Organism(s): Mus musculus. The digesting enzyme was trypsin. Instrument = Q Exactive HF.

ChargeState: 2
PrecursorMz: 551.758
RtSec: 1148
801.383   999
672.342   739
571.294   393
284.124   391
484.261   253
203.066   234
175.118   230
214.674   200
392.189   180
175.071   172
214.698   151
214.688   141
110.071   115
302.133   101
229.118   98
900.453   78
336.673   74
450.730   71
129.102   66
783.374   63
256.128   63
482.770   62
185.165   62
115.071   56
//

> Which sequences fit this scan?
1) DSVETSATHR | 99%

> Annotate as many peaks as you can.
ion	m/z
imm. H	110.071
a_2	175.071
y_1	175.118
b_2	203.066
int(VE)	229.118
b_3-H2O	284.124
b_3	302.133
y_6²⁺	336.673
y_7-H2O²⁺	392.189
y_8²⁺	450.730
y_4	484.261
y_5	571.294
y_6	672.342
y_7-H2O	783.374
y_7	801.383
y_8	900.453

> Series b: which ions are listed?
b2 and b3.

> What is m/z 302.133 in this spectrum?
That's b_3 at m/z 302.133, in other words the first 3 residues (DSV), charge 1+.

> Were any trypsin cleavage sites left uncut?
There are none.